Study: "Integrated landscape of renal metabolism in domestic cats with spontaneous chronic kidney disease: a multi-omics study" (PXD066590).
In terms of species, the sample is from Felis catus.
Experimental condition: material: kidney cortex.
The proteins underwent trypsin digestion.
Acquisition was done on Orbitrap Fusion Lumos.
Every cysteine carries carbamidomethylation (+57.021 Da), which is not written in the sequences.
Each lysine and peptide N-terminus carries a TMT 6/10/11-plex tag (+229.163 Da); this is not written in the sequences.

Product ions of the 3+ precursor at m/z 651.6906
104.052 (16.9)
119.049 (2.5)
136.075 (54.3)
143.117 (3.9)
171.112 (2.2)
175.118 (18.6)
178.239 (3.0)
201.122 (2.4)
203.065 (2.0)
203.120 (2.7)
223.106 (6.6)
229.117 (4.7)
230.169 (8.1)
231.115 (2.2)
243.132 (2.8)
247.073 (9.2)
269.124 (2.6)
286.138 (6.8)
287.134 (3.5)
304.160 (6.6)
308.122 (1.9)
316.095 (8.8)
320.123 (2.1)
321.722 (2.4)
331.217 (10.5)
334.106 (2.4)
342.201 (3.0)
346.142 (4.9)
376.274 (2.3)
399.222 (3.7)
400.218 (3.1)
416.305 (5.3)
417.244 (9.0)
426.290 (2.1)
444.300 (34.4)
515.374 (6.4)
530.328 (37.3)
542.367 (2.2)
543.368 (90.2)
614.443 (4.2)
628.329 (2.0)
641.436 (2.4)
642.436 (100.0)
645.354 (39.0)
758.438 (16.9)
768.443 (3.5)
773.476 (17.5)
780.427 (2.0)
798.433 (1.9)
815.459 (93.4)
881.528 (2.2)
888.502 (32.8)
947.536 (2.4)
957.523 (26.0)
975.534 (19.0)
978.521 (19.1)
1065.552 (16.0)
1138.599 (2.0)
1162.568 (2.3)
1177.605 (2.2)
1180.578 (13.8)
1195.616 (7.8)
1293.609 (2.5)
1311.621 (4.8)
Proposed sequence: TIVVMDSYGIDLLER
ID confidence: high
Other candidates: nothing close
Mods: only the fixed ones; Precursor mass error: +0.4 ppm; Backbone bonds with an ion: 14 of 14; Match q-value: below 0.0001; Source protein: Long-chain-fatty-acid--CoA ligase (ACSL1, A0ABI7X0R7); Location: 223-237; Organism: Felis catus; Neutral mass: 1952.050 Da; Stretches of unproven order: none
Annotated peaks:
  104.052 Imm-M
  136.075 Imm-Y
  143.117 int GI-CO
  171.112 int GI
  175.118 y1
  201.122 int ID-CO
  203.065 int DS
  203.120 int VM-CO
  229.117 int ID
  230.169 intact tag
  231.115 int VM
  243.132 int LE
  247.073 int MD
  286.138 int GID
  287.134 y2-NH3
  304.160 y2
  308.122 int SYG
  316.095 int MDS-H2O
  331.217 b1
  334.106 int MDS
  342.201 int IDL
  346.142 int VMD
  399.222 int GIDL
  400.218 y3-NH3
  416.305 a2
  417.244 y3
  426.290 b2-H2O
  444.300 b2
  515.374 a3
  530.328 y4
  543.368 b3
  614.443 a4
  628.329 y5-NH3
  642.436 b4
  645.354 y5
  758.438 y6
  773.476 b5
  798.433 y7-NH3
  815.459 y7
  888.502 b6
  947.536 a7
  957.523 b7-H2O
  975.534 b7
  978.521 y8
  1065.552 y9
  1138.599 b8
  1162.568 y10-H2O
  1177.605 b9-H2O
  1180.578 y10
  1195.616 b9
  1293.609 y11-H2O
  1311.621 y11